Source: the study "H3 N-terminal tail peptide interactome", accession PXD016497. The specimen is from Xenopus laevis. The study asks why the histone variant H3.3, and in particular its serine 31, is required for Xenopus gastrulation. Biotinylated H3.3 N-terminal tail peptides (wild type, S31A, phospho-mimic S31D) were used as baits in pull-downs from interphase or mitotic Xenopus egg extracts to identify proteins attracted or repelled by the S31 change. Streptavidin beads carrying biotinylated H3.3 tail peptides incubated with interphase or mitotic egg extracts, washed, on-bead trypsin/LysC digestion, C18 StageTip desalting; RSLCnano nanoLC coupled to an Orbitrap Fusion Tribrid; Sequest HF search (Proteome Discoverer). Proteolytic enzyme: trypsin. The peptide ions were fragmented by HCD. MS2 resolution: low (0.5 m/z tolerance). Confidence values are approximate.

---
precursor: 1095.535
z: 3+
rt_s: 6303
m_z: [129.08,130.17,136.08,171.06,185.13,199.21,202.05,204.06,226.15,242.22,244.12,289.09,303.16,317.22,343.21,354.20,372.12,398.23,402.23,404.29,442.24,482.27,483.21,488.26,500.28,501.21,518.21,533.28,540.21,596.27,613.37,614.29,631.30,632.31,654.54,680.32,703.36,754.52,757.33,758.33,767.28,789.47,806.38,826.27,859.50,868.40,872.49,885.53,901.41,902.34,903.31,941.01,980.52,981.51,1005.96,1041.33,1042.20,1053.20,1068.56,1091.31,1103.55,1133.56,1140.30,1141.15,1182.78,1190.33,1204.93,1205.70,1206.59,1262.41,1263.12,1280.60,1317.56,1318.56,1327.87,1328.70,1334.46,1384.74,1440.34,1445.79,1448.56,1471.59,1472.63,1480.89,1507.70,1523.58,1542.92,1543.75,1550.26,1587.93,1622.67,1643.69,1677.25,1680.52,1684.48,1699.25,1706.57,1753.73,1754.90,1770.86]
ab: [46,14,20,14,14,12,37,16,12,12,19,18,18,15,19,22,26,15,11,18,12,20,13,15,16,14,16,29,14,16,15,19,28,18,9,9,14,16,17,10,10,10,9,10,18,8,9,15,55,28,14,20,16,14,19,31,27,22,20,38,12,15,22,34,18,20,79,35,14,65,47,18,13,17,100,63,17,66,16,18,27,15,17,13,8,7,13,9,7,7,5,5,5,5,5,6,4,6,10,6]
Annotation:
ion	m/z
y1-H2O	129.08
b2-NH3	185.13
b2	202.05
y2	204.06
b3	289.09
y3	303.16
b4-H2O	372.12
y4	404.29
b5-H2O	500.28
b5	518.21
y5	533.28
b6-NH3 or y6-H2O	614.29
b6	631.30
y7	703.36
b16-H2O^2	806.38
y17^2 or y26^3	885.53
y9	901.41
y9+i	902.34
y19^2	1005.96
y20^2	1041.33
y21^2	1091.31
y11	1103.55
y24^2	1204.93
y25^2	1262.41
y13-NH3	1317.56
y26^2	1327.87
y13	1334.46
y28^2	1448.56
y14	1471.59
Putative peptide: SNSTQLMDGAVVALQNLAHQCSDPTAVETVGK
Posterior probability: 0.99
PTMs: none; Chemical formula: C136H226N40O50S2; Calculated monoisotopic mass: 3283.5813 Da; Intensity explained: 43%; Cleavages seen: 19 of 31; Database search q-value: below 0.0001; Measured neutral mass: 3283.583 Da; Residues the ladder does not order: S1-N2, G9-V11, L14-A18, Q20-C21, S22-D23, P24-T25, A26-V27, G31-K32